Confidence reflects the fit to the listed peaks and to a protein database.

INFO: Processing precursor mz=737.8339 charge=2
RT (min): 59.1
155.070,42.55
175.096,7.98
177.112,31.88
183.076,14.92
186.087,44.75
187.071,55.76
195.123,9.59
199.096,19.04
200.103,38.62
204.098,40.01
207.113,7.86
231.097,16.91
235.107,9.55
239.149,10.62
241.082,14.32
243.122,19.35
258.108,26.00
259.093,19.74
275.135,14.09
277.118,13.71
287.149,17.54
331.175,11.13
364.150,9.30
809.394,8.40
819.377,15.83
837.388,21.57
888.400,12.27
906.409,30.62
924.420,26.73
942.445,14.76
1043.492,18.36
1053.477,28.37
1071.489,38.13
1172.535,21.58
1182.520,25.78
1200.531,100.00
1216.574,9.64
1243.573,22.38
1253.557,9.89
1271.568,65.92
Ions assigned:
- 204.098: y(2)
- 275.135: y(3)
- 1216.574: y(11)
- 259.093: b(2)
- 837.388: b(7)
- 924.420: b(8)
- 1071.489: b(9)
- 1200.531: b(10)
- 1271.568: b(11)
- 186.087: y(2)-18
- 187.071: y(2)-17
- 258.108: y(3)-17
- 241.082: b(2)-18
- 819.377: b(7)-18
- 906.409: b(8)-18
- 1053.477: b(9)-18
- 1182.520: b(10)-18
- 1253.557: b(11)-18
- 231.097: a(2)
- 809.394: a(7)
- 1043.492: a(9)
- 1172.535: a(10)
- 1243.573: a(11)
- 200.103: internal AQ
- 207.113: internal SF-28
- 235.107: internal SF
- 277.118: internal EF
- 364.150: internal SFE
Top candidate: EEFGRFASFEAQG
Est. probability: 99%
Monoisotopic mass: 1473.6525 Da | Error: +0.5 ppm | Bonds covered: 6 of 12 | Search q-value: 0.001 | Measured neutral mass: 1473.653 Da

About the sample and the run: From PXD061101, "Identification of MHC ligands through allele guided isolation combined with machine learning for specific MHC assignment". The sample analysed here came from Homo sapiens. The sample: strain: LP-1; material: cell line MHC class I immunopeptides; extract: 35% acetonitrile C18 elution. The peptides were measured without protease digestion. Fragment spectra were generated by HCD and measured on Q Exactive.